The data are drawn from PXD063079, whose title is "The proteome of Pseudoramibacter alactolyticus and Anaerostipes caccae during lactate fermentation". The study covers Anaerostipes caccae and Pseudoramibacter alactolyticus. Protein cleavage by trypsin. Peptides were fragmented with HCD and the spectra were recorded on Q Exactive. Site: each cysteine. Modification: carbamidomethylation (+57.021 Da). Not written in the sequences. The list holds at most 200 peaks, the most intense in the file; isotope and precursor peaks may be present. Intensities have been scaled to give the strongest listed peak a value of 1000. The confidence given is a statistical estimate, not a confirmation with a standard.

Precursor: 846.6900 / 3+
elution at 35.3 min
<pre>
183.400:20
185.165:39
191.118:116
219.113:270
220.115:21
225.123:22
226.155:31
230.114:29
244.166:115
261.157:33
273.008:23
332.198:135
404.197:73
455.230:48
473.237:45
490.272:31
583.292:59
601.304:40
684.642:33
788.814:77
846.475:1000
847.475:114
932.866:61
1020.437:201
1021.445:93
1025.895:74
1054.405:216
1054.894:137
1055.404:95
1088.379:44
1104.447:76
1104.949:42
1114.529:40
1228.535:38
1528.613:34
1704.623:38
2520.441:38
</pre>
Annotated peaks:
191.12  a2+
219.11  b2+
220.12  b2+ M+1
226.16  y2-H2O+
244.17  y2+
332.20  b3+
404.20  y3+
788.81  y13++
932.87  y15++
1020.44  y8+
1021.45  y8+ M+1
1025.90  y17++
1054.41  y18++
1228.54  y10+
Proposed peptide: AFIVGGECQGCMAHPCMEVCPK
Probability: 90%
Other possibilities: none close
PTMs: only the fixed ones
Monoisotopic mass: 2537.0452 Da
Explained intensity: 42%
Bonds covered: 10 of 21
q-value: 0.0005
Protein match: 4Fe-4S binding domain protein (ANACAC_03651, B0MJ46)
Taxon: Anaerostipes caccae
Measured neutral mass: 2537.048 Da